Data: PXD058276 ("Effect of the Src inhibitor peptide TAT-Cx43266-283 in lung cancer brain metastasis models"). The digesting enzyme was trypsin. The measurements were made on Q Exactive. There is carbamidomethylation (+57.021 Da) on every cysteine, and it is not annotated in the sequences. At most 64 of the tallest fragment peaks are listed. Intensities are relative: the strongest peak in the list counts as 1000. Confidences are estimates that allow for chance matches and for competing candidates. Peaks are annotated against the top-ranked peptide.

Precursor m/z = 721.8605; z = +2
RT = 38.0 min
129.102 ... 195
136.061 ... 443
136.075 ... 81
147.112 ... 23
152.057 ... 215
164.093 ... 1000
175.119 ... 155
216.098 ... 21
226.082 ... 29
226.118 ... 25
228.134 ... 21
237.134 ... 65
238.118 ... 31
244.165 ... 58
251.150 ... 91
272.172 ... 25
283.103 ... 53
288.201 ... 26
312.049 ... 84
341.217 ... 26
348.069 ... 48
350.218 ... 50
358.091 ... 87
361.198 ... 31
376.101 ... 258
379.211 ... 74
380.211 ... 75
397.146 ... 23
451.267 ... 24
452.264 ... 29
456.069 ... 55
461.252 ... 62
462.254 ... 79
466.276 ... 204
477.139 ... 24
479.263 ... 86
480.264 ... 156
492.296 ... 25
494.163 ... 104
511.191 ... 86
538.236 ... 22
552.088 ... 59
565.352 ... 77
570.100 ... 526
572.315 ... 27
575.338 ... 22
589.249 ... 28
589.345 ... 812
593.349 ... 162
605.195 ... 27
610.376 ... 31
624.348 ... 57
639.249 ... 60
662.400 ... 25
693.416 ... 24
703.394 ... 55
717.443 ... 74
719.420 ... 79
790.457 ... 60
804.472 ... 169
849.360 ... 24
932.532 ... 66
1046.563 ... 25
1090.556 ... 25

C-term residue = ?
Arginine (R)

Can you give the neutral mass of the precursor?
Neutral mass: 1441.706 Da; formula: (m/z − 1.00728) × 2.

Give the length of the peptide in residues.
13 residues.

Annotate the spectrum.
y1 +R at 175.12, y2 +L at 288.20, y4 +GF at 492.30, y5 +P at 589.35, y6 +K at 717.44, y7 +S at 804.47, y8 +Q at 932.53, y9 +N at 1046.56, b3 +(pyro)-QGN at 283.10, b4 +N at 397.15, b5 +N at 511.19, b6 +Q at 639.25, y5-NH3 at 572.32, b5-NH3 at 494.16

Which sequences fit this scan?
(pyro)-QGNNNQSKPGFLR
Chance of being right: 0.99
Runners-up: none found

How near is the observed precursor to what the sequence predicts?
Theory gives m/z 721.8604; the error is then +0.2 ppm.

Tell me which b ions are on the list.
b3, b4, b5 and b6.

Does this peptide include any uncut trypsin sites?
Zero missed sites.